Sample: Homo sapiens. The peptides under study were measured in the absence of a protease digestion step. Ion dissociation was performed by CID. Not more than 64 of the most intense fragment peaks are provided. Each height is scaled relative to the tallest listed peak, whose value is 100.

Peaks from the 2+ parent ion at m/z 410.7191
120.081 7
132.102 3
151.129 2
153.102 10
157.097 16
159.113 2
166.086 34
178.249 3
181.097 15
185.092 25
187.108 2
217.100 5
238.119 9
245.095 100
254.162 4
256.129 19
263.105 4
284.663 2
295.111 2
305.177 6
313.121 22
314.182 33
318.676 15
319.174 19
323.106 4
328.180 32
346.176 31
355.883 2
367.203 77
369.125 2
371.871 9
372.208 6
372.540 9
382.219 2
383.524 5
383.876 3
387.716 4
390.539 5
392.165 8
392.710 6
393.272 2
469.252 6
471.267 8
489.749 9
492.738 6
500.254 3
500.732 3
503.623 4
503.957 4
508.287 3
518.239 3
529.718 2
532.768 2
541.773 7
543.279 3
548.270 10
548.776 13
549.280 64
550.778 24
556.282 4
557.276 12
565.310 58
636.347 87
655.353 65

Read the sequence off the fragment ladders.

The precursor has m/z 410.7191 and charge 2+, which gives a neutral mass of 819.424 Da.

Starting from water plus a proton (19.018), the y series reads from the C-terminus:
y1 166.086: +147.068 = F
y 508.287: +342.201 = a gap, not read here
y 565.310: +57.023 = G
y 636.347: +71.037 = A
The gap from the last y ion to the whole peptide (MH+) is 184.08, which corresponds to a gap, perhaps P + S

b-ion ladder, read starting at the N-terminus, from a single proton (1.007):
b2 185.092: +184.085 = a gap, perhaps P + S
b3 256.129: +71.037 = A
b5 469.252: +213.123 = a gap, perhaps G + R, or N + V
b6 556.282: +87.030 = S
b7 655.353: +99.071 = V
Last b ion to whole peptide (MH+, less water): 147.07 = F

The complement of y 508.287 lies 156.10 from b 469.252: R

That gives (184.085 Da)AGRSVF; these steps do not settle the rest.

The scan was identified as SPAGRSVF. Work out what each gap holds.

184.085 = SP (calculated 184.085)
Calculated mass 819.424 Da; observed 819.424 Da.

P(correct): 99%
Peak identities: 120.081 (F immonium) | 157.097 (a_2) | 159.113 (internal SV-CO) | 166.086 (y_1) | 185.092 (b_2) | 187.108 (internal SV) | 238.119 (b_3-H2O) | 256.129 (b_3) | 318.676 (y_6++) | 319.174 (b_7-H2O++) | 328.180 (b_7++) | 367.203 (y_7++) | 382.219 (internal PAGR) | 469.252 (b_5) | 508.287 (y_4) | 556.282 (b_6) | 565.310 (y_5) | 636.347 (y_6) | 655.353 (b_7)